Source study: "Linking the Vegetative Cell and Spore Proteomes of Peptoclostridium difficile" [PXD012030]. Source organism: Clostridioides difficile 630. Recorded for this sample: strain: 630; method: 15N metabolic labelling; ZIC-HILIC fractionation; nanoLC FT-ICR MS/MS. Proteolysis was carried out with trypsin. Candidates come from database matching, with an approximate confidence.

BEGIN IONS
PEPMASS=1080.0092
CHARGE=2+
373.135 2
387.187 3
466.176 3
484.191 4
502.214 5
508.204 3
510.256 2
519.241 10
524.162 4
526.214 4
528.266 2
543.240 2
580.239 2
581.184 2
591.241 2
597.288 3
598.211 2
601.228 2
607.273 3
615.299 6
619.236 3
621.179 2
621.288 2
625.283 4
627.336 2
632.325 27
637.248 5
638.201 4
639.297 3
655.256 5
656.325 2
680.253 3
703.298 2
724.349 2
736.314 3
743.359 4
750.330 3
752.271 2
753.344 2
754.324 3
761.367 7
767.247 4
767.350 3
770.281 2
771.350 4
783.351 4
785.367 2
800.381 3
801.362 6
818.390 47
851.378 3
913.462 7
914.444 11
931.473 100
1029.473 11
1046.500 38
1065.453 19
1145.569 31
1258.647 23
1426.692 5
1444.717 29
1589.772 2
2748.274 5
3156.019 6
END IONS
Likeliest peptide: VQNEEDGEIVDLGELNEEK
Assignment confidence: 0.99
Mods: none | Elemental formula: C89H143N23O39
Assignments: 519.241 y4, 632.325 y5 +L, 761.367 y6 +E, 818.390 y7 +G, 931.473 y8 +L, 1046.500 y9 +D, 1145.569 y10 +V, 1258.647 y11 +I, 1444.717 y13 +GE, 387.187 y3-H2O, 502.214 y4-NH3, 615.299 y5-NH3, 743.359 y6-H2O, 800.381 y7-H2O, 801.362 y7-NH3, 913.462 y8-H2O, 914.444 y8-NH3, 1029.473 y9-NH3, 373.135 NEE internal